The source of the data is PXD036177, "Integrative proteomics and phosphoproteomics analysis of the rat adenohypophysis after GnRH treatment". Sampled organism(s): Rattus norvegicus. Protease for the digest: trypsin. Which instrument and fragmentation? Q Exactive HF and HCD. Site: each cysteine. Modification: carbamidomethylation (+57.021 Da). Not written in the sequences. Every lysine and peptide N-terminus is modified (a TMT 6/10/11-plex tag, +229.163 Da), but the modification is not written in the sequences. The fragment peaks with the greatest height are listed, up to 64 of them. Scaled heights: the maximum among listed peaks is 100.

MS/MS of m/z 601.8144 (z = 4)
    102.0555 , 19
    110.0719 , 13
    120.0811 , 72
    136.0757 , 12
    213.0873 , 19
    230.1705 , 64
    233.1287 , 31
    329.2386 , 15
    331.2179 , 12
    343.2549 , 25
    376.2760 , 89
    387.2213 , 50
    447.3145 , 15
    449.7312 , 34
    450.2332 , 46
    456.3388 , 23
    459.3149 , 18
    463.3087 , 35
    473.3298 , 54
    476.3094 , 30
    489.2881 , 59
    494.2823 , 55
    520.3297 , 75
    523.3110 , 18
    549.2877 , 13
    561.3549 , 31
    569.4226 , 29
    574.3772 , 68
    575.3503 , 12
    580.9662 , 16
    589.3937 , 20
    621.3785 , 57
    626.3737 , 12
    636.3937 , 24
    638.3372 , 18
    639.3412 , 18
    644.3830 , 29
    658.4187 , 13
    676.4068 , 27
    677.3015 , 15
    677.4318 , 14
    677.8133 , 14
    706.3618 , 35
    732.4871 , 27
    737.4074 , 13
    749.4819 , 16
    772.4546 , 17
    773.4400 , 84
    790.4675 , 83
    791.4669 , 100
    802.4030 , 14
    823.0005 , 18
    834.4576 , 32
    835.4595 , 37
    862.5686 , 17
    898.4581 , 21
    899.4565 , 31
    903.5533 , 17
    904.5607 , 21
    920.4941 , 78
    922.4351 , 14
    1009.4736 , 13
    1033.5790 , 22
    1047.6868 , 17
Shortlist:
1. TYPDTDSFNTVAEITGSK (secure)
Error: +3.1 ppm | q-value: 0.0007 | Observed mass: 2403.228 Da | Order taken from the database: P3-D4, T5-D6, F8-I14
Peaks accounted for:
mz,ion
376.2760,y1
463.3087,y2
520.3297,y3
621.3785,y4
331.2179,b1
494.2823,b2
706.3618,b4
922.4351,b6
1009.4736,b7
898.4581,y15-H2O++
102.0555,imm E
120.0811,imm F
136.0757,imm Y
230.1705,whole tag